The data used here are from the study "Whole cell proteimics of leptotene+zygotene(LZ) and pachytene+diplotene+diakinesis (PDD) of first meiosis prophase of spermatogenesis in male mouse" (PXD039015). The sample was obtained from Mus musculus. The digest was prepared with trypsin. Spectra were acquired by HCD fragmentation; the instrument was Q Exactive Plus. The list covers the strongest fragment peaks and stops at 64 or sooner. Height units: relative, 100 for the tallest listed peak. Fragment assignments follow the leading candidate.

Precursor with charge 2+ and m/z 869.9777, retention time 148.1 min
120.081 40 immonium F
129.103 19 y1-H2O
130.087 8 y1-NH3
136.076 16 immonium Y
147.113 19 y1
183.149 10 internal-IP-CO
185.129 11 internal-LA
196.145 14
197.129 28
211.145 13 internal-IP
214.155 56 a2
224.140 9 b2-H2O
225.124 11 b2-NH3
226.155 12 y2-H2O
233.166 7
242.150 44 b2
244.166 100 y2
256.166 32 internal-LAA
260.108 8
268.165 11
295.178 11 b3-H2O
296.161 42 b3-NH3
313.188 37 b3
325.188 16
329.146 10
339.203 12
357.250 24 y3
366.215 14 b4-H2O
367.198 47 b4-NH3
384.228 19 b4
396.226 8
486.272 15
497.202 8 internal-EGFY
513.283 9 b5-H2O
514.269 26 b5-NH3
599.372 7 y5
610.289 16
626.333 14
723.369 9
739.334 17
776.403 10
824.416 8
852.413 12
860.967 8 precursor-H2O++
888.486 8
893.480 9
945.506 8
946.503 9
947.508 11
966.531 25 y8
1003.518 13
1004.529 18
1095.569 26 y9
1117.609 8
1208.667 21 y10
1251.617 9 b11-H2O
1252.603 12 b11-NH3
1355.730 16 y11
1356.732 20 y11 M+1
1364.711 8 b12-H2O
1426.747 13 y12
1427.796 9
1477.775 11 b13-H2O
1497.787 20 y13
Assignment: QLAAFLEGFYEIIPK
Match confidence: near certain, 99%
Mods: none | Calculated monoisotopic mass: 1737.9342 Da | Protein: E3 ubiquitin-protein ligase HUWE1 (Huwe1, Q7TMY8) | Observed mass: 1737.941 Da | Order not shown by the fragments: Q1-L2, G8-Y10, E11-I12